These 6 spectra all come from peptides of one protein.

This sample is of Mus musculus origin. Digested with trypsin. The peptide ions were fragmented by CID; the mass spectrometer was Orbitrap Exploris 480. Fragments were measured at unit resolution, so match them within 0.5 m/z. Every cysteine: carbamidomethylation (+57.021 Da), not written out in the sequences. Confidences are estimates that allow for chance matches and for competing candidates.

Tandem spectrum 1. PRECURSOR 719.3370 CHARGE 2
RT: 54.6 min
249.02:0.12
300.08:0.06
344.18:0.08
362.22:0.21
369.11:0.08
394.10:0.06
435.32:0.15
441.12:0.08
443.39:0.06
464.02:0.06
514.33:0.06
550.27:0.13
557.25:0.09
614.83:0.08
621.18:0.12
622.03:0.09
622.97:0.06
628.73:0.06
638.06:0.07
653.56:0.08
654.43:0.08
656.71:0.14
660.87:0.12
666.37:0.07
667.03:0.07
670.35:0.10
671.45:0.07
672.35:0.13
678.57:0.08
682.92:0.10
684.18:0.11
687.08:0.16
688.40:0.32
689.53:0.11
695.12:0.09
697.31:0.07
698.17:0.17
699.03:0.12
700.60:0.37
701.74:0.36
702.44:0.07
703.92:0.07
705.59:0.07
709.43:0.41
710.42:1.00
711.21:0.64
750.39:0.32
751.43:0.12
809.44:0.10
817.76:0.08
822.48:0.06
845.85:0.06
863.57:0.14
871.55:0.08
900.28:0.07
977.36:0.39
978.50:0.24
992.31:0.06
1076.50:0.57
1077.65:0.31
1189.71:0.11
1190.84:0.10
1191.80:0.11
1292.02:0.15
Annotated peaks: 710.42 (p-H2O(2+)), 1076.50 (y9), 977.36 (y8), 688.40 (b6), 750.39 (y6), 1077.65 (y9 M+1), 978.50 (y8 M+1), 362.22 (b3), 435.32 (y3), 863.57 (y7), 550.27 (y4), 621.18 (y5), 751.43 (y6 M+1), 249.02 (b2), 689.53 (b6 M+1), 1189.71 (y10), 670.35 (b6-H2O), 1190.84 (y10 M+1), 557.25 (b5-H2O), 871.55 (b8-NH3), 344.18 (b3-H2O), 443.39 (b4-H2O)
Assignment: M[Oxidation]TIVNLEADMER [0.99]

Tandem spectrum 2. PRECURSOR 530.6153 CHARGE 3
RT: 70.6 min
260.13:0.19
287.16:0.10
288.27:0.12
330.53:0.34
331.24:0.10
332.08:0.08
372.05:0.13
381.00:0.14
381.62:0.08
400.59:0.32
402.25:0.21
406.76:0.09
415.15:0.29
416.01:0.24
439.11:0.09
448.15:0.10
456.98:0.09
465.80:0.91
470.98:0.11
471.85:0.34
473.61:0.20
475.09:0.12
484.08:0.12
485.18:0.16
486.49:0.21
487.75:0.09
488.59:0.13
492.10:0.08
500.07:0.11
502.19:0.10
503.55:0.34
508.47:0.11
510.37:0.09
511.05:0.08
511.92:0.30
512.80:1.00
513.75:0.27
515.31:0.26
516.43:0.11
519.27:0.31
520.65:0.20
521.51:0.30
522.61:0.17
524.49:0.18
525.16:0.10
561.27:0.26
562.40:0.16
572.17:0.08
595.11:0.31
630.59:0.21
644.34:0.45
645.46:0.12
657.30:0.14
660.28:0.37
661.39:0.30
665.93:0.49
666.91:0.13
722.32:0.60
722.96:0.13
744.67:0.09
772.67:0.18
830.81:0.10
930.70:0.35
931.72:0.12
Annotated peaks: 465.80 (y9(2+)), 722.32 (b13(2+) or y13(2+)), 665.93 (b12(2+)), 644.34 (y6), 660.28 (b5), 400.59 (b7-H2O(2+)), 595.11 (b10(2+)), 415.15 (y8(2+)), 515.31 (y5), 561.27 (b4), 402.25 (y4), 473.61 (b8(2+)), 260.13 (y2), 645.46 (y6 M+1), 516.43 (y5 M+1), 331.24 (y3), 448.15 (b3), 381.62 (b6(2+))
Assignment: M[Oxidation]WNLVTGQEIAALK [0.90]; alternatively MW[Oxidation]NLVTGQEIAALK [0.05]
Localization is not certain.

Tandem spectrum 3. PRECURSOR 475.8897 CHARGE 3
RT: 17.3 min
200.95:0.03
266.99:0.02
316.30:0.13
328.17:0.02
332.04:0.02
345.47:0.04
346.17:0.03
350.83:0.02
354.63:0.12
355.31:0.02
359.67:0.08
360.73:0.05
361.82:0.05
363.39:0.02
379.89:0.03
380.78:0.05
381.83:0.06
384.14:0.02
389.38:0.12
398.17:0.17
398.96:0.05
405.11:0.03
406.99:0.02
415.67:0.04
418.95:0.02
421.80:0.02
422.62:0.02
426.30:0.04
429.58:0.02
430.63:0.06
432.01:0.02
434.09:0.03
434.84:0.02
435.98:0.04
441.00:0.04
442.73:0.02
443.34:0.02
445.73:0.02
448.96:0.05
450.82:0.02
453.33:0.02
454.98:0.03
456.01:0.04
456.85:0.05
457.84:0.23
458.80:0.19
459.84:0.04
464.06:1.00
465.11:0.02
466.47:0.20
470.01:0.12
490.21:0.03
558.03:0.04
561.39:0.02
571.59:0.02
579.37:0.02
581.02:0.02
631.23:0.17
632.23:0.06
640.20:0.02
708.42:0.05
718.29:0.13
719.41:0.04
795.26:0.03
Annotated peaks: 631.23 (y5), 398.17 (b7(2+)), 316.30 (y5(2+)), 718.29 (y6), 354.63 (b6(2+)), 389.38 (b7-H2O(2+)), 470.01 (p-H2O(3+)), 359.67 (y6(2+)), 632.23 (y5 M+1), 708.42 (b6), 719.41 (y6 M+1), 795.26 (b7), 490.21 (b4-H2O), 405.11 (y3), 579.37 (b5)
Assignment: EHLQAESPEEEK [0.99]

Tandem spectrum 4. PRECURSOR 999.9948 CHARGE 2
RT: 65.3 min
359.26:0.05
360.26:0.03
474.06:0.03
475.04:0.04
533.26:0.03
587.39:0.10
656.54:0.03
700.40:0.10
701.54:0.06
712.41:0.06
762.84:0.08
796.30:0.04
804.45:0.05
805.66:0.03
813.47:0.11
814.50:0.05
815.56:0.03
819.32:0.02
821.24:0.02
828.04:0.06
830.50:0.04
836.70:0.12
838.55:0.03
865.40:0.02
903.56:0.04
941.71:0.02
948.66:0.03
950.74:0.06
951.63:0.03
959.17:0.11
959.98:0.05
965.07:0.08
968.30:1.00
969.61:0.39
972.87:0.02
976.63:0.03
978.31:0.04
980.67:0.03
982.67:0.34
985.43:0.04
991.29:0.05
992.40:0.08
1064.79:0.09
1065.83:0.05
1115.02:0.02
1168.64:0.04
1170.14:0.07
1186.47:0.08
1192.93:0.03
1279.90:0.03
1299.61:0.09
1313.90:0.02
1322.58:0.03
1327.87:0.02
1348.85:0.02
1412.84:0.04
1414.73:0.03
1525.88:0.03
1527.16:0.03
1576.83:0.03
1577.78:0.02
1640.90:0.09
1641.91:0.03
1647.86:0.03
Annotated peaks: 836.70 (y15(2+)), 813.47 (y7), 700.40 (y6), 587.39 (y5), 1064.79 (y9), 1299.61 (b12), 1640.90 (b15), 762.84 (y14(2+)), 1186.47 (b11), 950.74 (y8), 712.41 (y13(2+)), 814.50 (y7 M+1), 359.26 (y3), 1065.83 (y9 M+1), 1412.84 (b13), 475.04 (b4), 1641.91 (b15 M+1), 951.63 (y8 M+1), 1525.88 (b14), 1279.90 (y11), 1348.85 (y12-H2O)
Assignment: [Gln->pyro-Glu]-QTDM[Oxidation]TGSSQNHLLLDALR [0.99]

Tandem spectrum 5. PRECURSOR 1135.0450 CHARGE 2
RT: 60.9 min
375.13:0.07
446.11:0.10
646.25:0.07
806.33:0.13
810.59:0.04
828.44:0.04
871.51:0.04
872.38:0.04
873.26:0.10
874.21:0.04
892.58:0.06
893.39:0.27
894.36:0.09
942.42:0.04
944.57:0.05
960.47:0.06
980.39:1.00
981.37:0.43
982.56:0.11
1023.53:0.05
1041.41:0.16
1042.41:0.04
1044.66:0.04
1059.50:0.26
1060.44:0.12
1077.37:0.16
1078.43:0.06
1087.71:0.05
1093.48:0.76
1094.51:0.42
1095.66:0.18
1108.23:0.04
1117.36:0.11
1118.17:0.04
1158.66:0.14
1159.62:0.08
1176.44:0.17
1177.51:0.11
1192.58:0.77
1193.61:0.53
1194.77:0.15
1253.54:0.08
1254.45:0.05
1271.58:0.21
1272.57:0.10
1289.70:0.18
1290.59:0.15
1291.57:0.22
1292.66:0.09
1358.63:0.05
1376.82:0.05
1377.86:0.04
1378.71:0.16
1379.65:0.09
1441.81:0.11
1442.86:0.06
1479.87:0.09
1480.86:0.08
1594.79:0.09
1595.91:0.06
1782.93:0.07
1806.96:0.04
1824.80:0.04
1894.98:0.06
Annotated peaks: 980.39 (y9), 1192.58 (y11), 1093.48 (y10), 1193.61 (y11 M+1), 981.37 (y9 M+1), 1094.51 (y10 M+1), 893.39 (y8), 1059.50 (b10-H2O), 1291.57 (y12), 1271.58 (b12-H2O), 1289.70 (b12), 1176.44 (b11), 1378.71 (y13), 1077.37 (b10), 1290.59 (b12 M+1), 806.33 (y7), 1060.44 (b10-H2O M+1), 1177.51 (b11 M+1), 873.26 (b8-H2O), 446.11 (y4), 1272.57 (b12-H2O M+1), 1379.65 (y13 M+1), 1292.66 (y12 M+1), 894.36 (y8 M+1), 1594.79 (y15), 1479.87 (y14), 1480.86 (y14 M+1), 375.13 (y3), 1782.93 (y17), 1078.43 (b10 M+1), 960.47 (b9-H2O), 1595.91 (y15 M+1), 1894.98 (b18), 1358.63 (b13-H2O), 874.21 (b8-H2O M+1)
Assignment: EELDSTDTSVVISSCSLAEAR [0.99]

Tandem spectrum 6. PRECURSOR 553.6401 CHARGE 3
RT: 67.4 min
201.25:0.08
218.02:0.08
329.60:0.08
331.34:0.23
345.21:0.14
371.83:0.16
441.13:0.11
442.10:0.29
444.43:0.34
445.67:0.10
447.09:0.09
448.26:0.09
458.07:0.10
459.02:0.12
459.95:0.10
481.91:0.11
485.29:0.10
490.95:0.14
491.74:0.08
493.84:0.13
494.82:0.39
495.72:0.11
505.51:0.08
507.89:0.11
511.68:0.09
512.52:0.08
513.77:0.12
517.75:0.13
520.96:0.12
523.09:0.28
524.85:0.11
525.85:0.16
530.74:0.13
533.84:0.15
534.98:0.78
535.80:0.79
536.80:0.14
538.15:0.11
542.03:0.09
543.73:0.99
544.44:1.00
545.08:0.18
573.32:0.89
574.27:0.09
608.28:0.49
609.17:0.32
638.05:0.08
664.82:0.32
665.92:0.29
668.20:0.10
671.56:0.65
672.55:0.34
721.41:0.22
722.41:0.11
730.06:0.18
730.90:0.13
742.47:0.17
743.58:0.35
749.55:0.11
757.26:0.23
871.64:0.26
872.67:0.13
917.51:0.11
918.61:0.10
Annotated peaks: 543.73 (y10(2+)), 573.32 (b5), 671.56 (y6), 608.28 (b11(2+)), 494.82 (b9(2+)), 672.55 (y6 M+1), 444.43 (y4), 664.82 (b12(2+)), 871.64 (y8), 757.26 (b14(2+)), 331.34 (y3), 730.06 (y13(2+)), 742.47 (y7), 371.83 (y7(2+)), 872.67 (y8 M+1), 917.51 (b8), 574.27 (b5 M+1), 201.25 (b2)
Assignment: VTQLMSQEANLLLAK [0.99]

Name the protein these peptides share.
Kinesin-like protein KIF21B (Kif21b, Q9QXL1).